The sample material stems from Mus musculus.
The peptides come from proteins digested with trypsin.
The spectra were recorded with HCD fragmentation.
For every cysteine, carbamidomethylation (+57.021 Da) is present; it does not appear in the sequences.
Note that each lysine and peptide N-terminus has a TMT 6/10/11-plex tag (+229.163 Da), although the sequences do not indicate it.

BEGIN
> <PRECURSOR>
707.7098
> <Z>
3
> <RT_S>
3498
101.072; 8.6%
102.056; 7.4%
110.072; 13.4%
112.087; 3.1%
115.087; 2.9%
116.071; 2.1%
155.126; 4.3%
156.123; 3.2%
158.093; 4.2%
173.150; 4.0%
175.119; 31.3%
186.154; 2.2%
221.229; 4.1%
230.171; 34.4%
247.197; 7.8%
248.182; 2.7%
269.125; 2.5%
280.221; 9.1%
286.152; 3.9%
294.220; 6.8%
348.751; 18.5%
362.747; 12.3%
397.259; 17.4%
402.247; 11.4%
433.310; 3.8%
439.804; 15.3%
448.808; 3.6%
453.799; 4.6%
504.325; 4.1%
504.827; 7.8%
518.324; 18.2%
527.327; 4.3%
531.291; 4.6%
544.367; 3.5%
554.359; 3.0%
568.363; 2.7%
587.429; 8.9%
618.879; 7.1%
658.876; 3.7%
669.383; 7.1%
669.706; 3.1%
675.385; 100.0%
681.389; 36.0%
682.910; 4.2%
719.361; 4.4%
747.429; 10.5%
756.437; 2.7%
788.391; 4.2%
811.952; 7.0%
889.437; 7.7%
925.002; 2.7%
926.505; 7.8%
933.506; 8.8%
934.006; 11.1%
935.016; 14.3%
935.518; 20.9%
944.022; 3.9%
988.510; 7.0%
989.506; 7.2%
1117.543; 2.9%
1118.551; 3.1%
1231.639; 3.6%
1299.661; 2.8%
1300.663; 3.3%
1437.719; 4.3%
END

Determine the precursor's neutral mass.
Multiplying (m/z − 1.00728) by 3 gives a neutral mass of 2120.108 Da.

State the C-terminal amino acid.
R, that is, arginine.

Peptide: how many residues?
Length: 13 residues.

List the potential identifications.
KHS[Phospho]LEVTQEEVQR
Confidence: 0.99
Runners-up: none close

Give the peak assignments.
imm Q (101.072), imm E (102.056), imm H (110.072), imm R-17 (112.087), y1-17 (158.093), y1 (175.119), whole tag (230.171), y2-17 (286.152), b1(2+) (294.220), b2(2+) (362.747), b3-98(2+) (397.259), y3 (402.247), b4-98(2+) (453.799), b5-98(2+) (518.324), y4 (531.291), b1 (587.429), y6 (788.391), y7 (889.437), y8 (988.510), y8 isotope (989.506), y9 (1117.543), y9 isotope (1118.551), y11-98 (1299.661), y11-98 isotope (1300.663)